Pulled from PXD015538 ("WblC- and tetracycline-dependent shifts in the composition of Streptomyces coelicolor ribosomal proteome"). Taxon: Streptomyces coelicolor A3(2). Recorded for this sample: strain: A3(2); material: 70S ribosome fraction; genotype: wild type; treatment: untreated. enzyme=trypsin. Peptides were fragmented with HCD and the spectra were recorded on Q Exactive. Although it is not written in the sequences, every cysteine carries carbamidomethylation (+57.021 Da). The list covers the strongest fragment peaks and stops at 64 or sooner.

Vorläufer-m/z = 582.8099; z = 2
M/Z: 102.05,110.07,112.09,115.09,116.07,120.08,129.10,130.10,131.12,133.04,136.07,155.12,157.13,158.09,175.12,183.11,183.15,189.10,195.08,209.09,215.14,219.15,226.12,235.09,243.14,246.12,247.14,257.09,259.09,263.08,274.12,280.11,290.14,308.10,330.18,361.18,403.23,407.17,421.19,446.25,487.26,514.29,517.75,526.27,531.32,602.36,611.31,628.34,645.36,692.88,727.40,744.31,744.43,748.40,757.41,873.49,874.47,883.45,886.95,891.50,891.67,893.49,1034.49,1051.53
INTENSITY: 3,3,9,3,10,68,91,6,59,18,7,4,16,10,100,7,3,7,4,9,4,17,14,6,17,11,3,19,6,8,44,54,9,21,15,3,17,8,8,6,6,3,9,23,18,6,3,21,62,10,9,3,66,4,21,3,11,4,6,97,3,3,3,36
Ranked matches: {"ICFVNKLDR": "99%"}
Mods: only the fixed ones; Molecular formula: C51H85N15O14S; Precursor error: -5.9 ppm; From protein: Elongation factor G 1 (fusA, P40173); Protein's organism: Streptomyces coelicolor; Observed mass: 1163.605 Da; Order taken from the database: none
Ions assigned: 112.09 -> R-NH3 immonium, 120.08 -> F immonium, 133.04 -> C(cam) immonium, 158.09 -> y1-NH3, 175.12 -> y1, 219.15 -> internal FV-CO, 243.14 -> internal NK, 246.12 -> a2, 247.14 -> internal FV, 274.12 -> b2, 280.11 -> internal CF-CO, 290.14 -> y2, 308.10 -> internal CF, 361.18 -> internal FVN, 403.23 -> y3, 407.17 -> internal CFV, 421.19 -> b3, 446.25 -> y7 2+, 514.29 -> y4-NH3, 517.75 -> y8-NH3 2+, 526.27 -> y8 2+, 531.32 -> y4, 628.34 -> y5-NH3, 645.36 -> y5, 727.40 -> y6-NH3, 744.43 -> y6, 873.49 -> y7-H2O, 874.47 -> y7-NH3, 891.50 -> y7, 1034.49 -> y8-NH3, 1051.53 -> y8